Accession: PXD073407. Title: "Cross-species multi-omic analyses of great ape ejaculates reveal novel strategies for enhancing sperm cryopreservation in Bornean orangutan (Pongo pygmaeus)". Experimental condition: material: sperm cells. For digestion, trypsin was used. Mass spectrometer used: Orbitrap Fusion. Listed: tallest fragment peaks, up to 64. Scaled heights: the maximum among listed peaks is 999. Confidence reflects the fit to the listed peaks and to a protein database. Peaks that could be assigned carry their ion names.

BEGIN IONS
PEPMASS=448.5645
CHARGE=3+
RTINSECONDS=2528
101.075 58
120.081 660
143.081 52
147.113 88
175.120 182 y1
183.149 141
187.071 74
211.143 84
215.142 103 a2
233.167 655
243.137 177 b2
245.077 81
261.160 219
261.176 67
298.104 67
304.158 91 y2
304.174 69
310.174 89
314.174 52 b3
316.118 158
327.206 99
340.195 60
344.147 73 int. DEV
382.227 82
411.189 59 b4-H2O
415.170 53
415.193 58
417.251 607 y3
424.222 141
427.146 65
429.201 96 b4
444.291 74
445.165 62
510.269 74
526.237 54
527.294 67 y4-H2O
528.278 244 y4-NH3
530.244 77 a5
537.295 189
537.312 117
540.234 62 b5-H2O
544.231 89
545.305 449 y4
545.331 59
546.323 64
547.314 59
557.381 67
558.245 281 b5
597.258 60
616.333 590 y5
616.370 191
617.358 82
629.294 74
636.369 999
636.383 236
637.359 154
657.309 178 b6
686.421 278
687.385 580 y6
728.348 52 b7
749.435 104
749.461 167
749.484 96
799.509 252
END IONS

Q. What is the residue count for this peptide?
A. Number of residues: 12.

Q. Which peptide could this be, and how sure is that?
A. LEADEVAAQLER, probability 99%

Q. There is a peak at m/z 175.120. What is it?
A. m/z: 175.120 | Ion: y1 | Description: the last residue (R), charge 1+

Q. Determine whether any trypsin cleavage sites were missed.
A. No missed cleavages.